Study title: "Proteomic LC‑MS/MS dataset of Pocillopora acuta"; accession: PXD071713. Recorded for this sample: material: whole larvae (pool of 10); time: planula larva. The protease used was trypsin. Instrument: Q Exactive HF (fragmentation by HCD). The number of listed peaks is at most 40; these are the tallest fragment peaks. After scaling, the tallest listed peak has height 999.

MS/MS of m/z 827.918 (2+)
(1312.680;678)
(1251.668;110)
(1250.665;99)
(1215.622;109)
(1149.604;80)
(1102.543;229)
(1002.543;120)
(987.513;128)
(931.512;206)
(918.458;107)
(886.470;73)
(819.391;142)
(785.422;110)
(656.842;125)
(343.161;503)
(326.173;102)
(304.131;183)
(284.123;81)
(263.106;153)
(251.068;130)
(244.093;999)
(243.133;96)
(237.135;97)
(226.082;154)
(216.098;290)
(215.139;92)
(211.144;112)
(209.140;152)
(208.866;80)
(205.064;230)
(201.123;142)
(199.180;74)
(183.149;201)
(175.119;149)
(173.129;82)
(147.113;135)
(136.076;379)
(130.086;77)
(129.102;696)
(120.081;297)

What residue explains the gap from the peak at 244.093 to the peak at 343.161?
Subtraction gives 99.068, which matches the residue mass of valine (V) (99.068).

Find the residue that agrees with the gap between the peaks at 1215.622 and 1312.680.
Between the peaks lies a gap of 97.058, matching proline (P), for which the residue mass is 97.053.

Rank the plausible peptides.
* NEVPLDTTYQVTFK: 99%

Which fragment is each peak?
F immonium 120.081; y1-H2O+ 129.102; y1-NH3+ 130.086; Y immonium 136.076; y1+ 147.113; int(VT-CO) 173.129; int(PL-CO) 183.149; int(VT) 201.123; int(PL) 211.144; a2+ 216.098; b2-H2O+ 226.082; b2+ 244.093; int(EVP) 326.173; b3+ 343.161; y11++ 656.842; y6+ 785.422; y7+ 886.470; y8+ 987.513; y9+ 1102.543; y10+ 1215.622; y11+ 1312.680

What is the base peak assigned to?
The peak at m/z 244.093 is assigned to b2+, which represents the first 2 residues (NE), charge 1+.

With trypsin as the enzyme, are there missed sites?
No, none.

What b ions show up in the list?
b2 and b3.

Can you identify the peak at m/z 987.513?
For m/z 987.513, the assignment is y8+: the last 8 residues (TTYQVTFK), charge 1+.